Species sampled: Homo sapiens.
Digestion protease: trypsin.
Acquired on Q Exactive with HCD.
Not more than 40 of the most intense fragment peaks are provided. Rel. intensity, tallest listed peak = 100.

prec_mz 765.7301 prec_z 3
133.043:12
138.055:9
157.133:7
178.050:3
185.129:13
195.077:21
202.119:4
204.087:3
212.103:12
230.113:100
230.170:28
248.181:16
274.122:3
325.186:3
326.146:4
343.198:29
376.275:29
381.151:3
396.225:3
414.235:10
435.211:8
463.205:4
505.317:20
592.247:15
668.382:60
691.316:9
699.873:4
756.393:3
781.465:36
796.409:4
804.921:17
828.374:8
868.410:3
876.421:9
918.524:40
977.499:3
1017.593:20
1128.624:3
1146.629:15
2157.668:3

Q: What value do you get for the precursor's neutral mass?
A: The calculation (m/z − 1.00728) × 3 returns 2294.168 Da.

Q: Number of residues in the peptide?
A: The peptide is 17 residues long.

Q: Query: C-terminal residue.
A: It is lysine (K).

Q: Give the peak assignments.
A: 376.275: y1 +K(+229.16); 505.317: y2 +E; 668.382: y3 +Y; 781.465: y4 +I; 918.524: y5 +H; 1017.593: y6 +V; 1146.629: y7 +E; 756.393: y10 2+ +NNH; 804.921: y11 2+ +P; 230.113: b2 +TQ; 343.198: b3 +I; 414.235: b4 +A; 1128.624: y7-H2O; 796.409: y11-NH3 2+; 876.421: y12-NH3 2+; 212.103: b2-H2O; 325.186: b3-H2O; 396.225: b4-H2O; 202.119: a2; 157.133: int. IA-CO; 185.129: int. IA; 274.122: int. IC(+57.02); 326.146: int. PNN; 381.151: int. NHE; 463.205: int. PNNH; 592.247: int. PNNHE; 691.316: int. PNNHEV; 133.043: imm(C(cam)); 230.170: whole tag

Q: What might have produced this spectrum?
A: TQIAIC(+57.02)PNNHEVHIYEK(+229.16)
Estimated confidence: 99%

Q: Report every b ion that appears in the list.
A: b2, b3 and b4.

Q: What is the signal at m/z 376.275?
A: m/z 376.275 = y1; the last residue (K), charge 1+.

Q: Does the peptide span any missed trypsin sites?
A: No site was missed.